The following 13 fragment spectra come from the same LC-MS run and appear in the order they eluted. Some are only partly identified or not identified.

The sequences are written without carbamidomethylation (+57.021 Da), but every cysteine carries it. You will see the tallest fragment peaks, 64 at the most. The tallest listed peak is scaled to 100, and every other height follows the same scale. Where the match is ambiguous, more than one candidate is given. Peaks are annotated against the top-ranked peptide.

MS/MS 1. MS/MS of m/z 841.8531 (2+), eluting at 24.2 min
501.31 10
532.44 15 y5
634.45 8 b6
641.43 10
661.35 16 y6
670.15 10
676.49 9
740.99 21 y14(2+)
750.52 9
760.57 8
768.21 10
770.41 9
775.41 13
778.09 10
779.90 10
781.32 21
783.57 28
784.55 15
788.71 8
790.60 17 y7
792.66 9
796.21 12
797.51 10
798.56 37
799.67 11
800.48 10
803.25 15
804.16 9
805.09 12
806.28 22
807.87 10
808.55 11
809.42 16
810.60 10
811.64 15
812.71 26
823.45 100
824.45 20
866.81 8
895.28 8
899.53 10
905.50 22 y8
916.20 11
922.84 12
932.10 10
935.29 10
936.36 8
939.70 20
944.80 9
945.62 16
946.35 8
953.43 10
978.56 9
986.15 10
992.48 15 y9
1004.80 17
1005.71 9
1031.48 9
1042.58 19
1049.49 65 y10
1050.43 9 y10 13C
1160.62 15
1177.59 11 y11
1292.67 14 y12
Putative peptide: N[+0.9840]SSTDQGSDEEGSLQK (0.95)
Calculated monoisotopic mass: 1681.6915 Da
Matched intensity: 22%
Protein: General transcription factor 3C polypeptide 1 (GTF3C1, Q12789)

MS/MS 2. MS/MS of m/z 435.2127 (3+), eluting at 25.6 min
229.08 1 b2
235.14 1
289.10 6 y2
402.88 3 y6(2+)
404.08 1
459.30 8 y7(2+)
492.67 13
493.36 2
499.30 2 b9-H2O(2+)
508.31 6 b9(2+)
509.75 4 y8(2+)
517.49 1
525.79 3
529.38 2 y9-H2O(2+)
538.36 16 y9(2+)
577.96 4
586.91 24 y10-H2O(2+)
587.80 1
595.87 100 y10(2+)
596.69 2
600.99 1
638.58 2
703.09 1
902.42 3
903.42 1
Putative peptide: LN[+0.9840]GTLREDDNR (0.90)
Calculated monoisotopic mass: 1302.6164 Da
Matched intensity: 82%
Protein: Splicing factor 1 (SF1, Q15637)

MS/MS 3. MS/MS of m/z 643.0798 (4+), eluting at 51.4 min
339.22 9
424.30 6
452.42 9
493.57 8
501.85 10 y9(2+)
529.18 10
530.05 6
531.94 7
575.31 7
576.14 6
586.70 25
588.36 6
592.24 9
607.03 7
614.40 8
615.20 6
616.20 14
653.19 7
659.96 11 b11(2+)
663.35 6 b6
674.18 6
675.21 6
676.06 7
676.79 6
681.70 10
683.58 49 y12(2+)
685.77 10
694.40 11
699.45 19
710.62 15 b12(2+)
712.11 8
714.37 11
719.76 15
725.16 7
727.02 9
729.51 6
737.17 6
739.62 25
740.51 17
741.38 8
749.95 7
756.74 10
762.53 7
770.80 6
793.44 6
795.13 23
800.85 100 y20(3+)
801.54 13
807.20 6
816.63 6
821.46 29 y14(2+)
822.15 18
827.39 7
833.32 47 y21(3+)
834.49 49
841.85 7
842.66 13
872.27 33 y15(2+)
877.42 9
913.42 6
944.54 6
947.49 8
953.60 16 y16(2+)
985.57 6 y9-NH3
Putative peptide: APDELHYTYLDTFGRPVIVAYK via the M+1 peak (0.50); else none of these (0.50)

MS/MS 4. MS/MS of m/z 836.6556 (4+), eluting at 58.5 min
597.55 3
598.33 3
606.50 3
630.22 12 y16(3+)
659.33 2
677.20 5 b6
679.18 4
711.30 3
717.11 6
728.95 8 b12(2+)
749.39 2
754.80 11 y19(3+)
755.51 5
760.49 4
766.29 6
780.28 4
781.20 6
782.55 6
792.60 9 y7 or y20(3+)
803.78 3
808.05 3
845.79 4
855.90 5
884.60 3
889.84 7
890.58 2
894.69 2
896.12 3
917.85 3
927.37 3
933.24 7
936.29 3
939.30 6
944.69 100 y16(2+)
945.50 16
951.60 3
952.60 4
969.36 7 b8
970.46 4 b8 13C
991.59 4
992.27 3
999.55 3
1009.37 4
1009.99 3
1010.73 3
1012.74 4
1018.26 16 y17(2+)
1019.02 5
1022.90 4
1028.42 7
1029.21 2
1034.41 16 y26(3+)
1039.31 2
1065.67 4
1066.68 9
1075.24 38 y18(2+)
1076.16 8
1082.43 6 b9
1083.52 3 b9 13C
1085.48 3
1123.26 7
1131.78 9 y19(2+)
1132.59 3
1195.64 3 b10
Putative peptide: DQQSAFYEILNM[+15.9949]PNLNEEQRN[+0.9840]GFIQSLK (0.65); else DQQSAFYEILNM[+15.9949]PNLN[+0.9840]EEQRNGFIQSLK (0.10); else none of these (0.25)
Too few site-determining ions to place the modification firmly.

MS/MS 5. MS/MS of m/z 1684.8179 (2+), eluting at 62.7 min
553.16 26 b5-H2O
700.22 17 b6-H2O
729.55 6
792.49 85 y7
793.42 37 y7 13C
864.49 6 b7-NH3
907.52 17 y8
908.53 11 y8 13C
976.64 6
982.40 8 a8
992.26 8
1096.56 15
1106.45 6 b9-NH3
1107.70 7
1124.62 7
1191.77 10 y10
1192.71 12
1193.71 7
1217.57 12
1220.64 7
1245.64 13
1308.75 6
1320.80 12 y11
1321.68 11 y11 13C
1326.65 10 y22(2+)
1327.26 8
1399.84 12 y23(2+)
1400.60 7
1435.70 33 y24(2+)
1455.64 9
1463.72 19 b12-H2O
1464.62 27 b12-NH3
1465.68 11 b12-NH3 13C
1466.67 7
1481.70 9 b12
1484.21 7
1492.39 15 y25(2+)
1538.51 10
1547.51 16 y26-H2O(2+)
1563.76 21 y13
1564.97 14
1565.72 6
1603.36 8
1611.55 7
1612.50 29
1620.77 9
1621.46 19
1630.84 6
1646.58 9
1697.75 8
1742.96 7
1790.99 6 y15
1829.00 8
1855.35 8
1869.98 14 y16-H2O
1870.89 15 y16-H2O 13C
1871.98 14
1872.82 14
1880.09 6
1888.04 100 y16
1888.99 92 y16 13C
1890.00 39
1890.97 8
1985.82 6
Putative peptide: EQQNAFYEILNMPNLNEEQRN[+0.9840]GFIQSLK (0.85); else none of these (0.15)
Calculated monoisotopic mass: 3367.6143 Da
Matched intensity: 63%
Protein: Immunoglobulin G-binding protein A (spa, P38507)

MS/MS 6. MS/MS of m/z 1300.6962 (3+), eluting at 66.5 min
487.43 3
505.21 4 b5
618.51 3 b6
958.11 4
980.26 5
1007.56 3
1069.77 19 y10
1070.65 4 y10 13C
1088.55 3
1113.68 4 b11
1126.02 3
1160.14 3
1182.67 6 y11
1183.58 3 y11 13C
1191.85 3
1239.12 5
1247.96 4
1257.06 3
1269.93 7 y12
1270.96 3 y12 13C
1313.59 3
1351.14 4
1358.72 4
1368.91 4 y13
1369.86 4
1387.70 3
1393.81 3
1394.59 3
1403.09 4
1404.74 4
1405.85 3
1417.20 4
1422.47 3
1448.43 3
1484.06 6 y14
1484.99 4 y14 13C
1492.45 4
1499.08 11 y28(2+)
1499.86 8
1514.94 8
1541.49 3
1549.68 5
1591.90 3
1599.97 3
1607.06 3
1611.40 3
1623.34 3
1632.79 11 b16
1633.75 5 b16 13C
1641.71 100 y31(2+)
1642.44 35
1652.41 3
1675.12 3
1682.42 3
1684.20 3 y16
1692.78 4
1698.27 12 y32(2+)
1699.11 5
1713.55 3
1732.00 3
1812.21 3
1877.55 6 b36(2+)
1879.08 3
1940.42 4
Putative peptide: NSFGVIPSTPLAIHTPLMPN[+0.9840]QSIDVSLPLNTLGPVMK (0.55); else NSFGVIPSTPLAIHTPLMPNQ[+0.9840]SIDVSLPLNTLGPVMK (0.20); else none of these (0.25)
Too few site-determining ions to place the modification firmly.

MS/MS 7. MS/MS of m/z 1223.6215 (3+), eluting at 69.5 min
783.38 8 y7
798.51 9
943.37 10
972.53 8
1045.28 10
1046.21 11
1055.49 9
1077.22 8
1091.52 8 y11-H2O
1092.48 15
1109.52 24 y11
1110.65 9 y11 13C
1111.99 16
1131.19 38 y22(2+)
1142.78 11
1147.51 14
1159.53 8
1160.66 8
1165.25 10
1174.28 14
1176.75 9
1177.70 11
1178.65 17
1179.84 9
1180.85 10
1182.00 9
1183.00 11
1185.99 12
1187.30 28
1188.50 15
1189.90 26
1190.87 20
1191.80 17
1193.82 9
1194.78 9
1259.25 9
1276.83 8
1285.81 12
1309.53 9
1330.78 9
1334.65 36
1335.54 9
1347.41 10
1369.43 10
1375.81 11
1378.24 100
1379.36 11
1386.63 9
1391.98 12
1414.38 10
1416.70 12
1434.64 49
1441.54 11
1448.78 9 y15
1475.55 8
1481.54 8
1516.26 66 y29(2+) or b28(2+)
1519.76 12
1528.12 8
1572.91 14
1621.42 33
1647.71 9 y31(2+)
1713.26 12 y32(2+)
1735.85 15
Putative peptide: ELMMMLQASLQEIGDRWADGKGPLAAAFSSSEVK via the M+2 peak (0.35); else none of these (0.65)

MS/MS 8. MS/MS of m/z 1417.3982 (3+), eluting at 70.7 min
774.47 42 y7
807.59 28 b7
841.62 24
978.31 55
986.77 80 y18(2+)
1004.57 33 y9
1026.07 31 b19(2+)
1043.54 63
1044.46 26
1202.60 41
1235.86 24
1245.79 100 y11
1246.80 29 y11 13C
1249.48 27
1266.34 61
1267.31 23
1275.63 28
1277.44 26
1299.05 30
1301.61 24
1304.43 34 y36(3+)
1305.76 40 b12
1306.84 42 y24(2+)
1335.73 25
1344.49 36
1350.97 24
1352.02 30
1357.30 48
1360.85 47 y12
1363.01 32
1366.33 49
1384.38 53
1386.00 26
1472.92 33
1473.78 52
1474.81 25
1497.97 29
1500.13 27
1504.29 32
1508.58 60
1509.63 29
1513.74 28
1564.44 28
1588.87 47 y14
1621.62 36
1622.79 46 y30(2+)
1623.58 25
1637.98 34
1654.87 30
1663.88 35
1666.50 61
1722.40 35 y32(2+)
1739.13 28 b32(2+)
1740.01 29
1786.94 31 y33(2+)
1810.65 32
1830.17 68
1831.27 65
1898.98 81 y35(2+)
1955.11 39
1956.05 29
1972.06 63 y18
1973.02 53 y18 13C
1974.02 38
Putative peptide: LNLIHSEISNLAGFEVEAIIN[+0.9840]PTNADIDLKDDLGNTLEK (0.40); else LNLIHSEISNLAGFEVEAIINPTN[+0.9840]ADIDLKDDLGNTLEK (0.25); else LNLIHSEISN[+0.9840]LAGFEVEAIINPTNADIDLKDDLGNTLEK (0.20); else none of these (0.15)
Too few site-determining ions to place the modification firmly.
Protein: Isoform 2 of Core histone macro-H2A.1 (MACROH2A1, O75367-1)

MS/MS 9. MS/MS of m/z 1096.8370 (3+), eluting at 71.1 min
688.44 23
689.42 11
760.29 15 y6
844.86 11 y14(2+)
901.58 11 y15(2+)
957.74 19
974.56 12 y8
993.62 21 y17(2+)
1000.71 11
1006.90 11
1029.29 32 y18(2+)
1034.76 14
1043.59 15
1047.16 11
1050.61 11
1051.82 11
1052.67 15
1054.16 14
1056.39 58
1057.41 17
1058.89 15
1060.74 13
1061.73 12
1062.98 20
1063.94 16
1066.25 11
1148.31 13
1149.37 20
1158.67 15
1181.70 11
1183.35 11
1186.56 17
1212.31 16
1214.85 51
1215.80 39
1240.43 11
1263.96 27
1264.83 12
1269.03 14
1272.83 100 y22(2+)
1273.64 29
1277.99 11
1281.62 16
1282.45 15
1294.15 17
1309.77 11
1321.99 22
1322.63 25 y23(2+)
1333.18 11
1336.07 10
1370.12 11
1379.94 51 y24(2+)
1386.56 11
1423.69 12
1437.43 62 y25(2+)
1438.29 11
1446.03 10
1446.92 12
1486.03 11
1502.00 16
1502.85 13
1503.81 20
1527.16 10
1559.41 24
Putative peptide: VADEDDVDN[+0.9840]EEAALLHEEATM[+15.9949]TIEELLTR (0.65); else none of these (0.35)

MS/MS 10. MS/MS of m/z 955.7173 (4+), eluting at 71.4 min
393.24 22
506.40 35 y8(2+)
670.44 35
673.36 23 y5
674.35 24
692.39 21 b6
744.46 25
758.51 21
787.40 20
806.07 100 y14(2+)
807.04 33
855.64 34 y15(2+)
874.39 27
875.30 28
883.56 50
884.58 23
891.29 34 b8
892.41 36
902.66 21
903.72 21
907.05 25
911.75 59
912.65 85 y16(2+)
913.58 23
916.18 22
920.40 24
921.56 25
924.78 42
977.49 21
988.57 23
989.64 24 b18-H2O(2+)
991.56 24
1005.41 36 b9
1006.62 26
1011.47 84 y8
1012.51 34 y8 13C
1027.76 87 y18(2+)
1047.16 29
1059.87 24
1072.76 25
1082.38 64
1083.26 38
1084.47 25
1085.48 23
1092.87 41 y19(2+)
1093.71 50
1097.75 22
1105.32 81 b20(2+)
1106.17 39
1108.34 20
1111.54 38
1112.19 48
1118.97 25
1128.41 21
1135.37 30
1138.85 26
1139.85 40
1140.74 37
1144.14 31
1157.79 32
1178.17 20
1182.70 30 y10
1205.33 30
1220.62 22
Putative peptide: SMMQTLAQNPDFAAQMMVNVPLFAGNPQLQEQLR via the M+1 peak (0.50); else SMMQTLAQNPDFAAQMMVN[+0.9840]VPLFAGNPQLQEQLR (0.15); else SMMQTLAQNPDFAAQ[+0.9840]MMVNVPLFAGNPQLQEQLR (0.05); else SMMQTLAQN[+0.9840]PDFAAQMMVNVPLFAGNPQLQEQLR (0.05); else none of these (0.25)

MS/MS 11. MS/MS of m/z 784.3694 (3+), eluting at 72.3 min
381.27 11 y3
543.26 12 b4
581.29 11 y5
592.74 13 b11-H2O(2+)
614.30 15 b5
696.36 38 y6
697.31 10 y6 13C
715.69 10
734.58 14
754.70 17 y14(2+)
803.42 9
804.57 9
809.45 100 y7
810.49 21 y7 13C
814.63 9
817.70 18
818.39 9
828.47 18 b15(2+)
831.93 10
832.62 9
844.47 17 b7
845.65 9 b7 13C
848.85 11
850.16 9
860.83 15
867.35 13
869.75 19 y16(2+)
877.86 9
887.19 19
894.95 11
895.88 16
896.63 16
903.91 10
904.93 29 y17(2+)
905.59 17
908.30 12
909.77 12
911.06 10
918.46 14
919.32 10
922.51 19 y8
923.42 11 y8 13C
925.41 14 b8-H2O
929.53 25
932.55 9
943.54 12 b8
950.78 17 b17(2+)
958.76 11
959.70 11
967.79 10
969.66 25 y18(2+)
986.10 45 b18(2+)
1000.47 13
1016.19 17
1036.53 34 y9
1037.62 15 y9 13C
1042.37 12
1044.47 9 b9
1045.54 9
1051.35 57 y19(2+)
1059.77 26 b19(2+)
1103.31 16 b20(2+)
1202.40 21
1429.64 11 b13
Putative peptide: SYYEAN[+0.9840]DVTSAINIIDEAFSK (0.95)
Calculated monoisotopic mass: 2350.0853 Da
Matched intensity: 60%
Protein: General transcription factor 3C polypeptide 3 (GTF3C3, Q9Y5Q9)

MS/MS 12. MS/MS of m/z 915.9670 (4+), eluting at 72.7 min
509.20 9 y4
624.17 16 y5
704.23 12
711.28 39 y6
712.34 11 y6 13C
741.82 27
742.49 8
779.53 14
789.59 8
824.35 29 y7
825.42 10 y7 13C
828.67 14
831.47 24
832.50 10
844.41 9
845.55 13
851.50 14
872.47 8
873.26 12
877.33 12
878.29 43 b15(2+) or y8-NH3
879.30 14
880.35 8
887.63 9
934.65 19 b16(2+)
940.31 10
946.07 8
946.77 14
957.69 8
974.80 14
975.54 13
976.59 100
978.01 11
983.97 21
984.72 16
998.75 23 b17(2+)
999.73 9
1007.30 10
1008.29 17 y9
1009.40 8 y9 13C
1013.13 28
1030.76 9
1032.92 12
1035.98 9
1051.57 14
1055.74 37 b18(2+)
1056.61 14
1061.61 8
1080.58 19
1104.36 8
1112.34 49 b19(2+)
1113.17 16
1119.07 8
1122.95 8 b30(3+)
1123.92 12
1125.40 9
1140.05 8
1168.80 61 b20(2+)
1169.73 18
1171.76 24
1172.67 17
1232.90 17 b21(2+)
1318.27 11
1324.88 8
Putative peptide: KEDELNSVDDIHFLVLQNLIQSTLALSDSQM[+15.9949]K via the M+1 peak (0.70); else KEDELN[+0.9840]SVDDIHFLVLQNLIQSTLALSDSQM[+15.9949]K (0.05); else KEDELNSVDDIHFLVLQN[+0.9840]LIQSTLALSDSQM[+15.9949]K (0.05); else none of these (0.20)
Protein: General transcription factor 3C polypeptide 1 (GTF3C1, Q12789)

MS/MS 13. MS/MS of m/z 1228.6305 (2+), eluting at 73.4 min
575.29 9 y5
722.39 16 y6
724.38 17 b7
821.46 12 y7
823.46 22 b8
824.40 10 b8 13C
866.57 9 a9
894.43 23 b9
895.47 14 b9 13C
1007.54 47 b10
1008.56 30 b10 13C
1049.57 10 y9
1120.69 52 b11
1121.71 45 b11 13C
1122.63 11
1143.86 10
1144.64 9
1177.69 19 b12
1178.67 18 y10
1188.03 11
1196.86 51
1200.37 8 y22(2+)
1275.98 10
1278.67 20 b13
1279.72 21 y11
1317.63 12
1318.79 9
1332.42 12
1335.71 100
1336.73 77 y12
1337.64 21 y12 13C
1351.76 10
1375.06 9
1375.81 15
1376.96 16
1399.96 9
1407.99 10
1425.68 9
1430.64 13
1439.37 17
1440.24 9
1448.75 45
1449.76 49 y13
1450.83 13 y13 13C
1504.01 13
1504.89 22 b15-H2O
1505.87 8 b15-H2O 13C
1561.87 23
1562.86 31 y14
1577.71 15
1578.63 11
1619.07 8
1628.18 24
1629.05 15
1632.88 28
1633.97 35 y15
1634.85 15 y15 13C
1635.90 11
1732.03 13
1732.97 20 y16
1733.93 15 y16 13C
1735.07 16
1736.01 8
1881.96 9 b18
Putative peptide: GHMLADVVAIIGTQ[+0.9840]DIVFGEVDR (0.65); else none of these (0.35)

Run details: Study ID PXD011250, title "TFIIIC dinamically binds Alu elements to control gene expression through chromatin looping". The sample was sourced from Homo sapiens. Recorded for this sample: extract: chromatin immunoprecipitation, on-bead tryptic digest. Enzymatic digestion was performed using trypsin. The peptide ions were fragmented by CID; the mass spectrometer was LTQ Orbitrap Velos. The fragment scans are low resolution (about ±0.5 m/z).